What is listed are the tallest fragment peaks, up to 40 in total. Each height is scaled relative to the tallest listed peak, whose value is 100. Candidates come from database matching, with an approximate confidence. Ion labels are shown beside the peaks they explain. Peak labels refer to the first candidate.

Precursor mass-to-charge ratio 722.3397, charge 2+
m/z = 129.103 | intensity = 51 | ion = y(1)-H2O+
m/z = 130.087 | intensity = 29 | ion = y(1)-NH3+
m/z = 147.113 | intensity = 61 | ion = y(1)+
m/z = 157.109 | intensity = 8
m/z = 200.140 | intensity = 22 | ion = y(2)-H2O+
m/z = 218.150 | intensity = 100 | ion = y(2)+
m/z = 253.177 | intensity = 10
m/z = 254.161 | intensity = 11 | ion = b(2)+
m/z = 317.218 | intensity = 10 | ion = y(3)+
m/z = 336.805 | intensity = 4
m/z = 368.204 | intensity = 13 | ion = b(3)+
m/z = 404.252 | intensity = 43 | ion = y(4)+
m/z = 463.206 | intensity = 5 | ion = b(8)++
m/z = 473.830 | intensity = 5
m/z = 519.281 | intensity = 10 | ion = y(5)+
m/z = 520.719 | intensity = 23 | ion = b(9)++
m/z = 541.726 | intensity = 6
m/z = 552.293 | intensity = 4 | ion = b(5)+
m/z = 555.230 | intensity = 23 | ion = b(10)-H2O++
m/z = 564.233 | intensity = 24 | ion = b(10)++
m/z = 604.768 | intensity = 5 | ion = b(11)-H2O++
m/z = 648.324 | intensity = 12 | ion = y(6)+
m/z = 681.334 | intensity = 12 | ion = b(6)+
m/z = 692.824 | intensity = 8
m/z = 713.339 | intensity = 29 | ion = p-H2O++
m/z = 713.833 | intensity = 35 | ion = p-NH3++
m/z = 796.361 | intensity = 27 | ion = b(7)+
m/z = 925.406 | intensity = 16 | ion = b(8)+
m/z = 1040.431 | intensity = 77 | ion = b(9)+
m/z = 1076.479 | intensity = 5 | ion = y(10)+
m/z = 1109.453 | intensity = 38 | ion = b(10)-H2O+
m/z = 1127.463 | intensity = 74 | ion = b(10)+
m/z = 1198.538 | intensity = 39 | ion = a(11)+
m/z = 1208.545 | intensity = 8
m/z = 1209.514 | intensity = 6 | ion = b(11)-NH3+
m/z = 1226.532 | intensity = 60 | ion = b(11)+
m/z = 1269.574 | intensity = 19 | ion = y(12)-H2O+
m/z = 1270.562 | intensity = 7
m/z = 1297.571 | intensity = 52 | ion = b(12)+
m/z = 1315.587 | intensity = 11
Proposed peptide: RPNPSEDEDSVAK (confident)
Formula: C58H94N18O25 | Theoretical neutral mass: 1442.6638 Da | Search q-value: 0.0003 | Neutral mass: 1442.665 Da | Order not fixed by the main ion series: R1-P2, P4-S5

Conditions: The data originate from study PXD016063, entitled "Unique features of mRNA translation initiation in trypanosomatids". The study's record names Leishmania tarentolae and Trypanosoma cruzi strain CL Brener. The protease here was trypsin. The mass spectrometer used for acquisition was Q Exactive.